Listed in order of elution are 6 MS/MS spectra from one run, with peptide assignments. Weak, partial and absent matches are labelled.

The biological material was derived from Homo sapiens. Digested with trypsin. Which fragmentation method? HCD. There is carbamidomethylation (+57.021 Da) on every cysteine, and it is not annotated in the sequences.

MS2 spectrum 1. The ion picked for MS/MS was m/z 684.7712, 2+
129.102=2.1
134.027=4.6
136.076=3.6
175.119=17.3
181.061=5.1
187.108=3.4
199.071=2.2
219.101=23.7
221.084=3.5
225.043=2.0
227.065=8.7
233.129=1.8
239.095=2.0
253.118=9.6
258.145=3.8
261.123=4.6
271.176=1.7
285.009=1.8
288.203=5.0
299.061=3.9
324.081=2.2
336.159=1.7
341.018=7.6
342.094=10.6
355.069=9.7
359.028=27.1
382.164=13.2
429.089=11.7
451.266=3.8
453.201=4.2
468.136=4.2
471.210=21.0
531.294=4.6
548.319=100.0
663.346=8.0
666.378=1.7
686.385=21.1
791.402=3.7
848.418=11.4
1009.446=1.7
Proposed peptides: {"EDDCGQ[Deamidated]DPYIR": "weak", "EDDCGQDPYIR picked at isotope +1": "weak"}
Species: Homo sapiens
What each peak is for the leading candidate:
- y4, 548.319
- y1, 175.119
- b3-H2O, 342.094
- b2-H2O, 227.065
- y5, 663.346
- y2, 288.203
- int PY, 261.123
- y4-NH3, 531.294
- y3, 451.266
- immonium Y, 136.076
- int PY-CO, 233.129
- y2-NH3, 271.176
- y8, 1009.446

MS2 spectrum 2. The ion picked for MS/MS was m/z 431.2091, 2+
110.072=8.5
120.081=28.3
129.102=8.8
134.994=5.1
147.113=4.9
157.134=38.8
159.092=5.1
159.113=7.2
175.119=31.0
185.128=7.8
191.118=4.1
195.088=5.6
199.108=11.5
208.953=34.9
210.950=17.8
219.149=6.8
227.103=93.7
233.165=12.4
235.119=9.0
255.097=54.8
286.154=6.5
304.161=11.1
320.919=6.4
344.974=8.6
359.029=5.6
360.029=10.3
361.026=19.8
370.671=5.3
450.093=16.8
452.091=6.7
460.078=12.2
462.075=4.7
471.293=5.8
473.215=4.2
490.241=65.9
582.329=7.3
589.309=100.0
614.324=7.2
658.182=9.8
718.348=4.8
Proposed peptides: {"[Acetyl]-TEVWER": "very strong"}
Mods: acetylation on the N-terminus | Bond coverage: 5 of 5 | Species: Homo sapiens
What each peak is:
- y4, 589.309
- y3, 490.241
- b2-H2O, 255.097
- y1, 175.119
- y2, 304.161
- y2-H2O, 286.154
- immonium W, 159.092
- y5, 718.348
- y3-NH3, 473.215

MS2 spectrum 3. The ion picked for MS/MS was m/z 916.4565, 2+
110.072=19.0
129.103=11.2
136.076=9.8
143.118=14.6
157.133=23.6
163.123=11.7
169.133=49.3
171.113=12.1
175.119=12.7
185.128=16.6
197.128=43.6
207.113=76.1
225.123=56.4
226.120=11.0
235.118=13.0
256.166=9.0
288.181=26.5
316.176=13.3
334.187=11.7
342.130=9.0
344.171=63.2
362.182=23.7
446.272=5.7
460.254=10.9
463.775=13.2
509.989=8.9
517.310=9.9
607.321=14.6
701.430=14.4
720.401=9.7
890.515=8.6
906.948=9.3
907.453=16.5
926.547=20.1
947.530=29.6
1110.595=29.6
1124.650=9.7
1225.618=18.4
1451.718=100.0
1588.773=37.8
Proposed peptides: {"[Carbamyl]-LSHPEDYGGLIFTSPR": "very strong"}
Mods: carbamylation on the N-terminus | Bond coverage: 10 of 15 | Species: Homo sapiens
What each peak is:
- y13, 1451.718
- y14, 1588.773
- y9, 947.530
- y10, 1110.595
- immonium H, 110.072
- y11, 1225.618
- prec-H2O^2+, 907.453
- y5, 607.321
- y1, 175.119
- a1, 129.103
- b2-H2O, 226.120
- y4, 460.254
- immonium Y, 136.076
- y6, 720.401
- int PED, 342.130
- y8, 890.515

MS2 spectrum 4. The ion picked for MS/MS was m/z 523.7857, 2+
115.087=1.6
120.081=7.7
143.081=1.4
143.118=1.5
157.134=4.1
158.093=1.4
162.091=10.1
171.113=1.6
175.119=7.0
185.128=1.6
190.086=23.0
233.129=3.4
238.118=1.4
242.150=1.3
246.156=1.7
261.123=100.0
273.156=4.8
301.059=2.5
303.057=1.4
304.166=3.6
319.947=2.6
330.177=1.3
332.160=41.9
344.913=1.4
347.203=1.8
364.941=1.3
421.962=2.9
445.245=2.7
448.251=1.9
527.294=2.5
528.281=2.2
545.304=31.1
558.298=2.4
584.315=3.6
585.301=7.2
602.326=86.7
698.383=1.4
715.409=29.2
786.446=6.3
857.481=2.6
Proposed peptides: {"[Acetyl]-FAAIGPTTAR": "very strong"}
Mods: acetylation on the N-terminus | Bond coverage: 9 of 9 | Species: Homo sapiens
What each peak is:
- b2, 261.123
- y6, 602.326
- b3, 332.160
- y5, 545.304
- y7, 715.409
- b1, 190.086
- a1, 162.091
- immonium F, 120.081
- y6-NH3, 585.301
- y1, 175.119
- y8, 786.446
- y5^2+, 273.156
- int AI-CO, 157.134
- a3, 304.166
- y6-H2O, 584.315
- a2, 233.129
- b4, 445.245
- y9, 857.481
- y5-H2O, 527.294
- y5-NH3, 528.281
- y4, 448.251
- y3, 347.203
- y2, 246.156
- int AA-CO, 115.087
- int AI, 185.128
- int IG, 171.113
- int IG-CO, 143.118
- int AA, 143.081
- y7-NH3, 698.383
- y1-NH3, 158.093
- y3-NH3, 330.177
- int AIG, 242.150

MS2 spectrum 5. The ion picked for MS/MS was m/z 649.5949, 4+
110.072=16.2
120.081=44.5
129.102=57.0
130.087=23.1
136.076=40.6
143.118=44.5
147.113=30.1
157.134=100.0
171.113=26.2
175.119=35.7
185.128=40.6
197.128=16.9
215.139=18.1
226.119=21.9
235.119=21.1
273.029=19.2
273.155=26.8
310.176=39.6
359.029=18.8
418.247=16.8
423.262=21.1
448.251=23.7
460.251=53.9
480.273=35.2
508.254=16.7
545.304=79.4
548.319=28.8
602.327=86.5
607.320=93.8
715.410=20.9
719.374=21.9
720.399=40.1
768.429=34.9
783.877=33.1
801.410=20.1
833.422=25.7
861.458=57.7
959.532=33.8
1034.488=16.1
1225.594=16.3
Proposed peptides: {"HIQELSGDNIDQIKFAAIGPTTAR": "strong"}
Mods: none | Bond coverage: 6 of 23 | Species: Homo sapiens
What each peak is:
- y6, 602.327
- y5, 545.304
- immonium F, 120.081
- y1, 175.119
- y8-H2O, 768.429
- y5^2+, 273.155
- y4, 448.251
- y7, 715.410
- int KFAA, 418.247
- b4, 508.254
- immonium H, 110.072

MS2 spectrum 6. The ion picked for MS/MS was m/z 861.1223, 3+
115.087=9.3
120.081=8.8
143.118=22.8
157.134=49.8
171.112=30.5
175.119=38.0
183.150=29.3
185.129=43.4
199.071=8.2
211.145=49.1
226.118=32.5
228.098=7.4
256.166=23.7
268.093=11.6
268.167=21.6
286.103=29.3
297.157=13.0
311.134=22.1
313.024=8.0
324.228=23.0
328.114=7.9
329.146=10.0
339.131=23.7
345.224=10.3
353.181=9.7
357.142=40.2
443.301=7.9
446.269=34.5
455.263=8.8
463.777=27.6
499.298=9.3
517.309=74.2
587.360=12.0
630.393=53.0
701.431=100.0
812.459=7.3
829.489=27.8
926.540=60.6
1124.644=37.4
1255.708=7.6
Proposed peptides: {"ALAAQGLPVSCTAESPTPQALATGIR picked at isotope +1": "strong"}
Mods: only the fixed ones | Bond coverage: 12 of 25 | Species: Homo sapiens
What each peak is:
- y7, 701.431
- y5, 517.309
- y9, 926.540
- y6, 630.393
- a2, 157.134
- int LP, 211.145
- b2, 185.129
- y1, 175.119
- y11, 1124.644
- y4, 446.269
- int PQ, 226.118
- int GL, 171.112
- int LP-CO, 183.150
- y8, 829.489
- y9^2+, 463.777
- b3, 256.166
- int GL-CO, 143.118
- int GLP, 268.167
- int PQA, 297.157
- y3, 345.224
- y5-H2O, 499.298
- b5, 455.263
- y8-NH3, 812.459